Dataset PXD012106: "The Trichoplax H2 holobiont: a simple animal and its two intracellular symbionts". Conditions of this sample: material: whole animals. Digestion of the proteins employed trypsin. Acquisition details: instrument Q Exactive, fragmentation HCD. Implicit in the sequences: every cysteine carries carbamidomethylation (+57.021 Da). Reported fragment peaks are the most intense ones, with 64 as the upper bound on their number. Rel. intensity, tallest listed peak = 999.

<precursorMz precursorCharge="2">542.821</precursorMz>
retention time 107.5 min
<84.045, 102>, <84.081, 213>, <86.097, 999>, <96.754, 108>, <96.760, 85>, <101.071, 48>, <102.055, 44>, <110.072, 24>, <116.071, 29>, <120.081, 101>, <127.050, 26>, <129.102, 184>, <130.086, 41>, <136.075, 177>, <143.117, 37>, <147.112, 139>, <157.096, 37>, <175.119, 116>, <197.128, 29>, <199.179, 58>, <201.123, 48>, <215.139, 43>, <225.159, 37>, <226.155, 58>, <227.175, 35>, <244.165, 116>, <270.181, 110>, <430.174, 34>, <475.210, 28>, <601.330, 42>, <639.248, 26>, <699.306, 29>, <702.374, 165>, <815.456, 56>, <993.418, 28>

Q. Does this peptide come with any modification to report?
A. No modifications to list.

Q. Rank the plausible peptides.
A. VGLLTTQQPK
Confidence: 0.99

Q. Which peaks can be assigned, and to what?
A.
84.045,Q-NH3 immonium
84.081,K-NH3 immonium
86.097,L/I immonium
101.071,Q immonium
129.102,a2
130.086,y1-NH3
147.112,y1
157.096,b2
197.128,int LT-H2O
199.179,int LL-CO
215.139,int LT
226.155,y2-H2O
227.175,int LL
244.165,y2
270.181,b3
601.330,y5
702.374,y6
815.456,y7

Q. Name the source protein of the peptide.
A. Vacuolar protein sorting-associated protein 33A (TRIADDRAFT_57259, B3RYY4, Trichoplax adhaerens), residues 461 to 470.